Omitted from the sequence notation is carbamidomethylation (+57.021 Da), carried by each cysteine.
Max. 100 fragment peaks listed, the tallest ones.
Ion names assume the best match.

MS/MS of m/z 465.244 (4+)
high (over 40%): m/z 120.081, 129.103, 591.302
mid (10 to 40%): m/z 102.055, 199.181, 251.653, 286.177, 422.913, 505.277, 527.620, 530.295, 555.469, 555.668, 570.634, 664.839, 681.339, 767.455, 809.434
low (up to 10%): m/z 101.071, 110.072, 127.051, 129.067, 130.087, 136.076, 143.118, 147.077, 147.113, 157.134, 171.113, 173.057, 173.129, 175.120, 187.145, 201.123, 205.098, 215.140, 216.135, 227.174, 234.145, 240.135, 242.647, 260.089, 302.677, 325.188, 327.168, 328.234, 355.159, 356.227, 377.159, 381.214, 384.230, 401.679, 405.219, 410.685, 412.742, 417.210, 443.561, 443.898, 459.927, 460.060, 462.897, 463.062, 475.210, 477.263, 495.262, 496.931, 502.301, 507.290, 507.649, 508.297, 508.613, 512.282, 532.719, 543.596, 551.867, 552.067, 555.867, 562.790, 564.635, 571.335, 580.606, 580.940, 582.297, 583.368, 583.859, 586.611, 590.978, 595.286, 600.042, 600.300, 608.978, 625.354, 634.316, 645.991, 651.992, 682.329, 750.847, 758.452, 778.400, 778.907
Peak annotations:
- y1 +K, 147.113
- y2 +S, 234.145
- y3 +F, 381.214
- y4 +N, 495.262
- y5 +W, 681.339
- y6 +K, 809.434
- y6++, 405.219
- y8++ +SI, 505.277
- y9++ +D, 562.790
- y10++ +G, 591.302
- y11++ +F, 664.839
- y11+++, 443.561
- y14++ +GGL, 778.400
- y16+++ +SK, 590.978
- b5, 417.210
- b6 +L, 530.295
- y1-H2O, 129.103
- y1-NH3, 130.087
- y2-H2O, 216.135
- y10-H2O++, 582.297
- b6-H2O, 512.282
- a2, 147.077
- a6, 502.301
- int GDS, 260.089
- immonium F, 120.081
- y11+++ iso1, 443.898
- y14++ iso1, 778.907
Best candidate: SSKGGLFGDSIKWNFSK
Confidence in the match: 99%
Runners-up: n/a
Modifications: none; Formula: C85H128N22O25; Theoretical neutral mass: 1856.9421 Da; Observed mass: 1856.947 Da; Order not fixed by the main ion series: S2-K3, S10-I11

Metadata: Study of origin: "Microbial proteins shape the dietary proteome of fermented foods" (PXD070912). Bead-beating lysis in 5% SDS, S-Trap digestion with trypsin, 1 µg peptides on 75 cm PepMap C18 nanoLC, 140 min gradient, Orbitrap Exploris 480 DDA top-15. Experimental condition: material: tempeh; extract: SDS lysate, S-Trap tryptic peptides. Digestion was done with trypsin. Acquisition details: instrument Orbitrap Exploris 480, fragmentation HCD.